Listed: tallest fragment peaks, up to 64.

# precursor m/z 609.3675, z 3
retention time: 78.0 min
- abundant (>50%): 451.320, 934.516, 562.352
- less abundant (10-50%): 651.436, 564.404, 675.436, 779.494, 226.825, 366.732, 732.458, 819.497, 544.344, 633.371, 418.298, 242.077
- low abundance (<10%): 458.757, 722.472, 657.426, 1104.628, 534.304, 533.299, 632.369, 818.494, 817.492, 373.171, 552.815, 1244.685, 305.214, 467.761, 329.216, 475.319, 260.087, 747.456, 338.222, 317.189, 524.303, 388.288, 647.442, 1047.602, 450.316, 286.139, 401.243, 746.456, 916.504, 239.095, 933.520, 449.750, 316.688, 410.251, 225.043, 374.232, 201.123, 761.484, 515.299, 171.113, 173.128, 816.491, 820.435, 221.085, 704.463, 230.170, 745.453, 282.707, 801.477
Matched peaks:
  451.32 y1+ +K(tmtpro)
  564.40 y2+ +I
  282.71 y2++
  651.44 y3+ +S
  722.47 y4+ +A
  779.49 y5+ +G
  418.30 b1+ +(tmtpro)-L
  475.32 b2+ +G
  562.35 b3+ +S
  675.44 b4+ +I
  732.46 b5+ +G
  819.50 b6+ +S
  934.52 b7+ +D
  1047.60 b8+ +L
  1104.63 b9+ +G
  704.46 y4-H2O+
  761.48 y5-H2O+
  544.34 b3-H2O+
  657.43 b4-H2O+
  801.48 b6-H2O+
  916.50 b7-H2O+
  1244.69 b11-H2O+
  647.44 a4+
  171.11 internal IG
  173.13 internal SI-CO
  201.12 internal SI
  242.08 internal GSD-H2O
  260.09 internal GSD
  286.14 internal DLG
  373.17 internal IGSD
  305.21 cleaved tag
Peptide matches:
#1 (tmtpro)-LGSIGSDLGASIK(tmtpro) (prob. 99%)
Molecular formula: C68[13C]14H142N16[15N]4O25
Monoisotopic mass: 1825.0806 Da
Error: +0.0 ppm
Matched intensity: 72%
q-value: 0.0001
Measured neutral mass: 1825.081 Da
Order not shown by the fragments: none

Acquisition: Peptides were generated by digestion with trypsin. Spectra were acquired on Orbitrap Fusion Lumos.